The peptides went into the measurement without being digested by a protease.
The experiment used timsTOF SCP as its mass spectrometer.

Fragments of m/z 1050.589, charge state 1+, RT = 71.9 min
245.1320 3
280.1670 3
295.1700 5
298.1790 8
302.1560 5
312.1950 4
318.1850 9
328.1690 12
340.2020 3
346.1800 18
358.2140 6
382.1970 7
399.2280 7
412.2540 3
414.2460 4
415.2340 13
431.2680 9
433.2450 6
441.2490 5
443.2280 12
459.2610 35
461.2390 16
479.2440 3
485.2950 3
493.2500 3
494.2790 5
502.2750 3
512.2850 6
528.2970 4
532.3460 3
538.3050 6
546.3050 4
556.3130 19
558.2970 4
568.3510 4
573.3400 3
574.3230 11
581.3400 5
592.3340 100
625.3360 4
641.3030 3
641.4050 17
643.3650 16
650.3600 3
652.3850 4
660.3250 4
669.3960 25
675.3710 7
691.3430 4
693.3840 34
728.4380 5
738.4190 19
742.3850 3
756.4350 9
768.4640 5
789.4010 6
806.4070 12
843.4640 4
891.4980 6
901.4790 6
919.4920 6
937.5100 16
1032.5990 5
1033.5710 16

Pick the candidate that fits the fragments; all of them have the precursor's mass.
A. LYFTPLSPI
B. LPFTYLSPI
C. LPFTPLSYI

Best fit: C

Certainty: very high
Explained peaks: internal-PF 245.1320 | internal-PLS-H2O 280.1670 | y(2) 295.1700 | internal-PLS 298.1790 | internal-TPL 312.1950 | internal-PFT-H2O 328.1690 | internal-PFT 346.1800 | b(3) 358.2140 | y(3) 382.1970 | internal-TPLS 399.2280 | a(4) 431.2680 | b(4)-H2O 441.2490 | internal-PFTP 443.2280 | b(4) 459.2610 | internal-PLSY 461.2390 | b(5)-H2O 538.3050 | b(5) 556.3130 | y(5)-H2O 574.3230 | y(5) 592.3340 | a(6) 641.4050 | b(6) 669.3960 | y(6)-H2O 675.3710 | y(6) 693.3840 | a(7) 728.4380 | b(7)-H2O 738.4190 | b(7) 756.4350 | a(8) 891.4980 | b(8)-H2O 901.4790 | b(8) 919.4920 | y(8) 937.5100 | prec-NH3 1033.5710